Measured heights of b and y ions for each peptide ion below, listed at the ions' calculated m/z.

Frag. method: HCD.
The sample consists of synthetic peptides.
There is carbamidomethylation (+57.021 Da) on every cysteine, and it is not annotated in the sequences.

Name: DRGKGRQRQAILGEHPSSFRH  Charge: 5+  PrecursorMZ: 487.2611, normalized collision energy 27
	156.0768 : 1110 y1
	317.1588 : 69 y5^2+
	318.8495 : 102 b8^3+
	335.6908 : 58 b6^2+
	361.5357 : 87 b9^3+
	365.6852 : 8481 y6^2+
	422.9095 : 61 b11^3+
	457.2518 : 79 b4
	459.2463 : 242 y3
	477.7707 : 134 b8^2+
	479.6113 : 156 b13^3+
	522.6255 : 5229 b14^3+
	527.2466 : 126 y9^2+
	546.2783 : 1333 y4
	568.3118 : 10000 b15^3+
	583.7887 : 205 y10^2+
	633.3104 : 1429 y5
	640.3307 : 105 y11^2+
	640.3417 : 105 y16^3+
	718.9133 : 218 b13^2+
	730.3631 : 932 y6
	783.4346 : 978 b14^2+

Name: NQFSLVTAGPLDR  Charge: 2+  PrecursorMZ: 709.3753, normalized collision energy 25
	175.1190 : 521 y1
	243.1088 : 6719 b2
	290.1459 : 287 y2
	390.1772 : 3191 b3
	477.2092 : 1377 b4
	500.2827 : 1427 y4
	557.3042 : 5645 y5
	588.3246 : 190 y11^2+
	590.2933 : 591 b5
	628.3413 : 3125 y6
	652.3539 : 225 y12^2+
	689.3617 : 1213 b6
	729.3890 : 10000 y7
	790.4094 : 443 b7
	828.4574 : 7280 y8
	861.4465 : 430 b8
	918.4680 : 246 b9
	941.5414 : 3040 y9
	1028.5735 : 7129 y10
	1175.6418 : 7510 y11

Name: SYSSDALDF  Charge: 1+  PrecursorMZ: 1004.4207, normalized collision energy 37
	166.0863 : 1542 y1
	251.1026 : 10000 b2
	281.1132 : 2302 y2
	338.1347 : 2825 b3
	540.1936 : 833 b5
	611.2308 : 460 b6

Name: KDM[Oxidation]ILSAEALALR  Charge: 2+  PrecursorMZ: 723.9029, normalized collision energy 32
	175.1190 : 1611 y1
	244.1292 : 1456 b2
	288.2030 : 475 y2
	359.2401 : 629 y3
	391.1646 : 1033 b3
	472.3242 : 399 y4
	504.2487 : 1403 b4
	543.3613 : 1776 y5
	617.3327 : 1172 b5
	672.4039 : 1610 y6
	704.3647 : 283 b6
	743.4410 : 2888 y7
	775.4019 : 234 b7
	830.4730 : 10000 y8
	904.4445 : 288 b8
	943.5571 : 8618 y9
	975.4816 : 355 b9
	1056.6411 : 2622 y10
	1088.5657 : 173 b10
	1159.6028 : 235 b11
	1203.6765 : 746 y11
	1272.6868 : 118 b12
	1318.7035 : 1448 y12

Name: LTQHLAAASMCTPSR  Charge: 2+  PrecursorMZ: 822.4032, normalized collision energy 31
	175.1190 : 632 y1
	359.2037 : 508 y3
	460.2514 : 453 y4
	480.2565 : 2097 b4
	593.3406 : 1586 b5
	620.2820 : 541 y5
	651.3081 : 1934 y12^2+
	664.3777 : 1046 b6
	735.4148 : 482 b7
	751.3226 : 704 y6
	765.8612 : 539 y14^2+
	806.4519 : 486 b8
	838.3546 : 1813 y7
	909.3917 : 3015 y8
	980.4288 : 4341 y9
	1051.4659 : 10000 y10
	1164.5500 : 4626 y11
	1301.6089 : 1864 y12

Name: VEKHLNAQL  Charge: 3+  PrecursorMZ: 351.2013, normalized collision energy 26
	132.1019 : 6899 y1
	229.1183 : 4155 b2
	361.2032 : 2981 b6^2+
	396.7218 : 10000 b7^2+
	460.7511 : 3081 b8^2+
	607.3562 : 1527 b5
	721.3992 : 859 b6
	792.4363 : 1041 b7

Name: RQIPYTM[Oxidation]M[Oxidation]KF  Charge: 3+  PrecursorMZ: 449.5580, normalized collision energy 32
	166.0863 : 1407 y1
	248.1555 : 263 b4^2+
	285.1670 : 4250 b2
	294.1812 : 654 y2
	345.1535 : 120 y5^2+
	398.2510 : 10000 b3
	441.2166 : 876 y3
	475.2115 : 236 y7^2+
	495.3038 : 127 b4
	588.2520 : 750 y4
	591.2939 : 122 b9^2+
	658.3671 : 1070 b5
	689.2997 : 1398 y5
	852.3630 : 385 y6
	949.4158 : 191 y7

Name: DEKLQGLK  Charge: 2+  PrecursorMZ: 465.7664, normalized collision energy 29
	147.1128 : 5239 y1
	245.0768 : 2190 b2
	260.1969 : 737 y2
	317.2183 : 3750 y3
	336.1716 : 60 b6^2+
	343.7316 : 5449 y6^2+
	373.1718 : 614 b3
	408.2529 : 6362 y7^2+
	445.2769 : 3289 y4
	486.2558 : 1556 b4
	558.3610 : 10000 y5
	614.3144 : 685 b5
	671.3359 : 1334 b6
	686.4559 : 7627 y6
	784.4199 : 999 b7
	815.4985 : 493 y7

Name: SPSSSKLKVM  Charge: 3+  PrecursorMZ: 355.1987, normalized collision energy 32
	150.0583 : 10000 y1
	185.0921 : 5928 b2
	249.1267 : 3494 y2
	272.1241 : 839 b3
	353.2200 : 668 y6^2+
	377.2217 : 3765 y3
	396.7360 : 895 y7^2+
	440.2520 : 2203 y8^2+
	488.7784 : 643 y9^2+
	490.3058 : 1967 y4
	879.4968 : 1920 y8

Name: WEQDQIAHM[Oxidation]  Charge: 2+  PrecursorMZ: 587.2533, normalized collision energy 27
	166.0532 : 5708 y1
	303.1122 : 5786 y2
	316.1292 : 7368 b2
	374.1493 : 7305 y3
	429.6924 : 1035 y7^2+
	444.1878 : 1066 b3
	487.2333 : 3889 y4
	494.2137 : 140 y8^2+
	504.7303 : 308 b8^2+
	559.2147 : 1309 b4
	615.2919 : 2032 y5
	687.2733 : 489 b5
	730.3188 : 5996 y6
	800.3574 : 431 b6
	858.3774 : 10000 y7
	871.3945 : 277 b7
	987.4200 : 5464 y8

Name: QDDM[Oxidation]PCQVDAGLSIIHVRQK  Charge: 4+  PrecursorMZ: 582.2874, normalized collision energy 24
	147.1128 : 130 y1
	244.0928 : 189 b2
	359.1198 : 214 b3
	407.9191 : 117 y11^3+
	446.2614 : 107 y12^3+
	447.2876 : 71 y7^2+
	479.2842 : 238 y13^3+
	490.8036 : 550 y8^2+
	506.1552 : 1798 b4
	530.3409 : 106 y4
	547.3456 : 323 y9^2+
	575.8564 : 2274 y10^2+
	603.2079 : 338 b5
	607.6649 : 981 y16^3+
	611.3749 : 2434 y11^2+
	667.3998 : 377 y5
	668.8884 : 10000 y12^2+
	718.4226 : 4526 y13^2+
	763.2385 : 643 b6
	780.4839 : 135 y6
	782.4519 : 2048 y14^2+
	862.4672 : 108 y15^2+
	891.2971 : 1144 b7
	910.9936 : 111 y16^2+
	980.6000 : 156 y8

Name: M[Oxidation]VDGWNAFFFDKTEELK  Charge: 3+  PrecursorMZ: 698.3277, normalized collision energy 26
	147.1128 : 603 y1
	247.1111 : 2549 b2
	260.1969 : 1479 y2
	362.1380 : 1121 b3
	374.2160 : 263 y6^2+
	389.2395 : 271 y3
	419.1595 : 219 b4
	431.7295 : 116 y7^2+
	505.2637 : 407 y8^2+
	518.2820 : 152 y4
	578.7979 : 707 y9^2+
	605.2388 : 194 b5
	619.3297 : 445 y5
	652.3321 : 871 y10^2+
	687.8506 : 831 y11^2+
	719.2817 : 229 b6
	744.8721 : 2482 y12^2+
	747.4247 : 375 y6
	790.3188 : 493 b7
	837.9117 : 949 y13^2+
	862.4517 : 613 y7
	866.4225 : 3308 y14^2+
	923.9360 : 10000 y15^2+
	937.3873 : 165 b8
	973.4702 : 1209 y16^2+
	1009.5201 : 1008 y8
	1084.4557 : 54 b9
	1156.5885 : 1077 y9
	1303.6569 : 597 y10
	1374.6940 : 219 y11
	1488.7369 : 139 y12

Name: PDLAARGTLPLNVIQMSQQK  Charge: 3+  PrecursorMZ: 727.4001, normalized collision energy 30
	147.1128 : 2017 y1
	213.0870 : 2925 b2
	275.1714 : 1074 y2
	326.1711 : 1544 b3
	391.7114 : 947 b8^2+
	397.2082 : 513 b4
	403.2299 : 938 y3
	431.7262 : 674 y7^2+
	448.2534 : 2181 b9^2+
	490.2620 : 4473 y4
	496.7798 : 5781 b10^2+
	553.3218 : 2710 b11^2+
	610.3433 : 8887 b12^2+
	621.3025 : 5054 y5
	624.3464 : 321 b6
	643.3503 : 1399 y11^2+
	659.8775 : 4502 b13^2+
	749.3610 : 6997 y6
	780.4489 : 734 b15^2+
	782.4155 : 1400 b8
	862.4451 : 8765 y7
	895.4996 : 10000 b9
	961.5135 : 3467 y8
	984.5566 : 918 y18^2+
	1075.5564 : 3281 y9
	1105.6365 : 2268 b11
	1188.6405 : 451 y10
	1219.6793 : 2004 b12
	1285.6932 : 814 y11
	1318.7478 : 836 b13
	1431.8318 : 523 b14

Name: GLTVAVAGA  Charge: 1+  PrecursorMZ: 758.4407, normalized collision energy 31
	171.1128 : 4937 b2
	218.1135 : 2234 y3
	272.1605 : 7754 b3
	371.2289 : 4404 b4
	442.2660 : 10000 b5
	541.3344 : 3540 b6